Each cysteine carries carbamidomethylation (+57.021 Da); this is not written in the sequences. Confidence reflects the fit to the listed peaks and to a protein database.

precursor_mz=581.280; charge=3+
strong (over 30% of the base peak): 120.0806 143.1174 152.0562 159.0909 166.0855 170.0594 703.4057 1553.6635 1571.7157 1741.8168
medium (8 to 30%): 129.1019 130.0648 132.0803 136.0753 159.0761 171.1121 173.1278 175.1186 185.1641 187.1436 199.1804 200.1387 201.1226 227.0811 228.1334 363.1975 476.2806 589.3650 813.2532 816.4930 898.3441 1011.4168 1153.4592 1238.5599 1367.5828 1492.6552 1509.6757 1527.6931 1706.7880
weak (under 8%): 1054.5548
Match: GLGTDEDSILNLLTSR with a calcium ion in place of two protons (+37.947 Da); the site is not settled
P(correct): 90%
Protein match: Annexin A5 (Anxa5, P48036) | Location: 28-43 | Protein's organism: Mus musculus | Measured neutral mass: 1740.818 Da
Ions assigned: [(175.1186, "y1"), (363.1975, "y3"), (476.2806, "y4"), (589.3650, "y5"), (703.4057, "y6"), (816.4930, "y7"), (1571.7157, "y14"), (171.1121, "b2"), (228.1334, "b3"), (813.2532, "b8"), (1153.4592, "b11"), (143.1174, "a2"), (200.1387, "a3"), (1741.8168, "prec")]

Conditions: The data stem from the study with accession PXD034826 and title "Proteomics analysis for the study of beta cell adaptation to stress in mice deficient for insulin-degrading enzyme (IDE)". In terms of species, the sample is from Mus musculus. Sample conditions: strain: NOD; material: pancreatic islets. Peptides were generated by digestion with trypsin. Run on timsTOF. Fragment m/z values are singly charged equivalents where a charge could be assigned, and as recorded otherwise.